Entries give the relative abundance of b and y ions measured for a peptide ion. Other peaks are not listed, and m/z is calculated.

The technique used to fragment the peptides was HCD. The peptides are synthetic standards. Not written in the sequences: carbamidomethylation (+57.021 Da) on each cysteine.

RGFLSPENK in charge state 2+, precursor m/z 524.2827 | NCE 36
147.113, 32 = y1
214.130, 2 = b2
244.129, 28 = y4²⁺
261.156, 56 = y2
281.161, 3 = b5²⁺
329.687, 1 = b6²⁺
361.198, 9 = b3
390.198, 2 = y3
451.230, 2 = b8²⁺
474.282, 28 = b4
487.251, 14 = y4
561.314, 100 = b5
574.283, 4 = y5
658.367, 4 = b6
787.410, 87 = b7
891.457, 2 = y8
901.453, 28 = b8

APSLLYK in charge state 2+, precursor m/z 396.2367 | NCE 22
147.113, 3 = y1
169.097, 10 = b2
256.129, 1 = b3
310.176, 4 = y2
312.192, 1 = y5²⁺
360.718, 100 = y6²⁺
369.213, 1 = b4
423.260, 4 = y3
482.297, 1 = b5
536.344, 3 = y4
623.376, 34 = y5
645.361, 1 = b6
720.429, 17 = y6

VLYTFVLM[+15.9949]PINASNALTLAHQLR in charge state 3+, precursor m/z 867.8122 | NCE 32
175.119, 38 = y1
213.160, 38 = b2
288.203, 15 = y2
376.223, 12 = b3
416.262, 12 = y3
553.320, 27 = y4
624.339, 51 = b5
624.358, 51 = y5
704.886, 16 = y13²⁺
737.442, 23 = y6
809.955, 100 = y15²⁺
838.489, 52 = y7
940.015, 11 = y17²⁺
951.573, 23 = y8
989.549, 9 = y18²⁺
1223.686, 34 = y11
1408.766, 40 = y13
1618.902, 49 = y15

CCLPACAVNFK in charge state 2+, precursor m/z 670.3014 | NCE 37
147.113, 12 = y1
294.181, 17 = y2
321.069, 100 = b2
408.224, 41 = y3
434.153, 27 = b3
453.729, 9 = y8²⁺
507.293, 16 = y4
578.330, 14 = y5
738.360, 20 = y6
809.397, 19 = y7
906.450, 72 = y8
1019.534, 9 = y9

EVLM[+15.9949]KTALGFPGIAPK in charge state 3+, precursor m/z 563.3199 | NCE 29
147.113, 7 = y1
229.118, 9 = b2
244.166, 20 = y2
291.684, 67 = y6²⁺
315.203, 11 = y3
342.202, 2 = b3
365.218, 6 = y7²⁺
428.287, 2 = y4
450.271, 2 = y9²⁺
480.265, 2 = b9²⁺
485.308, 12 = y5
489.238, 2 = b4
553.799, 1 = b10²⁺
582.361, 100 = y6
600.361, 7 = y12²⁺
673.879, 9 = y13²⁺
718.380, 2 = b6
722.897, 2 = b14²⁺
729.429, 8 = y7
730.421, 23 = y14²⁺
771.423, 19 = b15²⁺
779.955, 1 = y15²⁺
786.451, 38 = y8
789.417, 6 = b7
899.535, 8 = y9
902.502, 2 = b8
959.523, 5 = b9
970.572, 4 = y10
1071.620, 4 = y11
1106.591, 2 = b10
1199.715, 1 = y12

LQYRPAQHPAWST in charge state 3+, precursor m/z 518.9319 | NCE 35
120.066, 90 = y1
207.098, 23 = y2
242.150, 27 = b2
281.161, 1 = b4²⁺
349.666, 3 = y6²⁺
393.177, 4 = y3
405.213, 1 = b3
429.235, 9 = b7²⁺
497.764, 86 = b8²⁺
546.291, 28 = b9²⁺
561.267, 6 = y5
561.314, 8 = b4
575.791, 2 = y10²⁺
581.809, 64 = b10²⁺
657.323, 5 = y11²⁺
674.849, 4 = b11²⁺
698.326, 1 = y6
718.365, 8 = b12²⁺
721.352, 2 = y12²⁺
729.404, 8 = b6
857.463, 100 = b7
994.522, 90 = b8
1162.612, 2 = b10

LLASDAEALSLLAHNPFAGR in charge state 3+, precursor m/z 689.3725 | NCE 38
175.119, 24 = y1
227.175, 100 = b2
232.140, 12 = y2
298.213, 12 = b3
303.178, 6 = y3
491.764, 8 = y9²⁺
547.299, 61 = y5
548.307, 14 = y10²⁺
591.823, 9 = y11²⁺
648.365, 8 = y12²⁺
661.342, 36 = y6
683.883, 11 = y13²⁺
783.923, 14 = y15²⁺
798.401, 45 = y7
869.438, 68 = y8
884.472, 15 = b9
920.471, 10 = y18²⁺
982.522, 63 = y9
1095.606, 27 = y10
1182.638, 64 = y11
1295.722, 27 = y12
1366.759, 9 = y13

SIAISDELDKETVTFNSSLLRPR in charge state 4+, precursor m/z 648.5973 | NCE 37
175.119, 20 = y1
201.123, 100 = b2
272.160, 46 = b3
428.273, 5 = y3
471.778, 4 = y8²⁺
545.312, 11 = y9²⁺
549.977, 5 = y14³⁺
588.320, 5 = y15³⁺
595.836, 25 = y10²⁺
645.370, 16 = y11²⁺
669.029, 6 = y17³⁺
695.894, 39 = y12²⁺
707.371, 7 = y18³⁺
736.382, 53 = y19³⁺
741.473, 6 = y6
760.415, 50 = y13²⁺
774.073, 14 = b21³⁺
774.076, 14 = y20³⁺
797.755, 16 = y21³⁺
824.462, 77 = y14²⁺
828.505, 7 = y7
881.976, 56 = y15²⁺
938.518, 29 = y16²⁺
942.548, 6 = y8
1003.039, 18 = y17²⁺
1060.553, 11 = y18²⁺
1104.069, 53 = y19²⁺

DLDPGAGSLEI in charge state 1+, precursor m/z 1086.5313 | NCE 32
229.118, 7 = b2
261.145, 5 = y2
344.145, 14 = b3
374.229, 2 = y3
441.198, 2 = b4
498.219, 9 = b5
518.282, 1 = y5
569.257, 34 = b6
589.319, 2 = y6
626.278, 21 = b7
646.341, 2 = y7
713.310, 34 = b8
743.393, 100 = y8
826.394, 15 = b9
858.420, 3 = y9
955.437, 9 = b10

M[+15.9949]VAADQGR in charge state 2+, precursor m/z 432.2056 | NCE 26
247.111, 36 = b2
318.148, 13 = b3
360.199, 12 = y3
475.226, 10 = y4
546.263, 44 = y5
617.300, 100 = y6
716.369, 10 = y7